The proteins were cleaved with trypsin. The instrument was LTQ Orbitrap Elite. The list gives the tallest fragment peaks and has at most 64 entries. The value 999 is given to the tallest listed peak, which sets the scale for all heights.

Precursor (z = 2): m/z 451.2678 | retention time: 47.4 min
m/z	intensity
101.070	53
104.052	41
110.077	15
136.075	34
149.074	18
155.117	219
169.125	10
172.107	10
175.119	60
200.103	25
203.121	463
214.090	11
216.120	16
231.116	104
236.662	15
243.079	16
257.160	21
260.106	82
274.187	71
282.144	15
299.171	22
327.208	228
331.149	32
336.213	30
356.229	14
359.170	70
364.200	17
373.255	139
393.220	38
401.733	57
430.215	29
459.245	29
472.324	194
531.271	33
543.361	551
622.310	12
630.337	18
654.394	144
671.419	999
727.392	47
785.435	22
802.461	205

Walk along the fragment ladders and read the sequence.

Taking the precursor at m/z 451.2678 with its charge of 2+, we get a neutral mass of 900.521 Da.

y ions, from the C-terminus, starting at water plus a proton (19.018):
y1 175.119: +156.101 = R
y2 274.187: +99.068 = V
y3 373.255: +99.068 = V
y4 472.324: +99.069 = V
y5 543.361: +71.037 = A
y6 671.419: +128.058 = Q
y7 802.461: +131.042 = M
Mass difference, last y ion to MH+: 99.07 = V

b series, reading in from the N-terminus, initial value a proton (1.007):
b2 231.116: +230.109 = a gap, perhaps E + T, or M + V
b3 359.170: +128.054 = Q
b4 430.215: +71.045 = A

The matching sequence is VMQAVVVR, which has a calculated mass of 900.522 Da.

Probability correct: 99%
Annotated peaks:
y6 671.419
y5 543.361
a2 203.121
y7 802.461
y4 472.324
y6-NH3 654.394
y3 373.255
b2 231.116
internal MQ 260.106
y2 274.187
b3 359.170
y1 175.119
y7^2 401.733
imm(Q) 101.070
imm(M) 104.052
y7-NH3^2 393.220
y6^2 336.213
b4 430.215
internal QA 200.103
y7-NH3 785.435
internal QAV 299.171
y2-NH3 257.160
y4^2 236.662
y3-NH3 356.229
internal QA-CO 172.107